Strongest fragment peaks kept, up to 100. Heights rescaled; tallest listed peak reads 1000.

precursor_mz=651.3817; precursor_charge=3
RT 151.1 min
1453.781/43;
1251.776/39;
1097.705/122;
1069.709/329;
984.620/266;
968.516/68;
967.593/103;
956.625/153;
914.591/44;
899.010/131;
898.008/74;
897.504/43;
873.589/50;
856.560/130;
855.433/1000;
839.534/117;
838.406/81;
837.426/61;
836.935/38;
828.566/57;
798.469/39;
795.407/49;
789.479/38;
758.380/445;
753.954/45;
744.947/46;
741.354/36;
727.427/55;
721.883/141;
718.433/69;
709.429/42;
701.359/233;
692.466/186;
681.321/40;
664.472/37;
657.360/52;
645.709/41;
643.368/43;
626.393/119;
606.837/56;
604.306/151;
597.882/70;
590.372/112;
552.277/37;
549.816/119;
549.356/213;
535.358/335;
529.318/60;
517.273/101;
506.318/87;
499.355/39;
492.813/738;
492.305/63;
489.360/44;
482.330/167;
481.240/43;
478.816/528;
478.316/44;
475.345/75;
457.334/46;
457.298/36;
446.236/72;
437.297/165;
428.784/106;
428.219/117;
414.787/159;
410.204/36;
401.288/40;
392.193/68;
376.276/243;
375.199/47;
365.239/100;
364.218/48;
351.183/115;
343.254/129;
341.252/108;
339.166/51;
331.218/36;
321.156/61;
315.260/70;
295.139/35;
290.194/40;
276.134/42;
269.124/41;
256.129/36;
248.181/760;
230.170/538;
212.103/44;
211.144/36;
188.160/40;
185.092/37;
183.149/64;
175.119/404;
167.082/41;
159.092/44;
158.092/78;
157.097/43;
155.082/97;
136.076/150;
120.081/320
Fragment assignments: 175.12 y1 +R | 375.20 y3 +AE | 446.24 y4 +A | 517.27 y5 +A | 604.31 y6 +S | 701.36 y7 +P | 351.18 y7^2 | 758.38 y8 +G | 855.43 y9 +P | 428.22 y9^2 | 968.52 y10 +L | 1453.78 y14 | 343.25 b1 +(tmt)-L | 499.36 b2 +R | 856.56 b5 +PLF | 428.78 b5^2 | 984.62 b6 +Q | 492.81 b6^2 | 1097.71 b7 +L | 549.36 b7^2 | 597.88 b8^2 +P | 1251.78 b9 +G | 626.39 b9^2 | 718.43 b11^2 +PS | 753.95 b12^2 +A | 789.48 b13^2 +A | 158.09 y1-NH3 | 741.35 y8-NH3 | 837.43 y9-H2O | 838.41 y9-NH3 | 482.33 b2-NH3 | 290.19 b3-NH3^2 | 692.47 b4-NH3 | 839.53 b5-NH3 | 967.59 b6-NH3 | 709.43 b11-H2O^2 | 744.95 b12-H2O^2 | 315.26 a1 | 828.57 a5 | 956.63 a6 | 1069.71 a7 | 645.71 precursor-NH3^3 | 155.08 PG internal | 157.10 PS-CO internal | 167.08 PS-H2O internal | 183.15 PL-CO internal | 185.09 PS internal | 211.14 PL internal | 256.13 PSA internal | 276.13 FQ internal | 339.17 PGPS internal | 410.20 PGPSA internal | 481.24 PGPSAA internal | 120.08 immonium F | 230.17 whole tag
Candidate: (tmt)-LRPLFQLPGPSAAAER
ID confidence: high, 99%
Modified residues: a TMT 6/10/11-plex tag on the N-terminus
Precursor mass error: +1.4 ppm
Bonds covered: 12 of 15
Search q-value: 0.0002
Order taken from the database: P3-F5, A14-E15

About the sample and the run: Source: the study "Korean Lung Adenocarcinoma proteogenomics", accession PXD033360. Sample from Homo sapiens. Conditions of this sample: material: lung tissue; clinical group: never-smoker lung adenocarcinoma without EGFR or ALK alteration; extract: tryptic peptides, high-pH reversed-phase fraction, global proteome; fraction: 1. Proteins were cut into peptides with trypsin. Mass spectrometer: Q Exactive. Fragmentation method: HCD.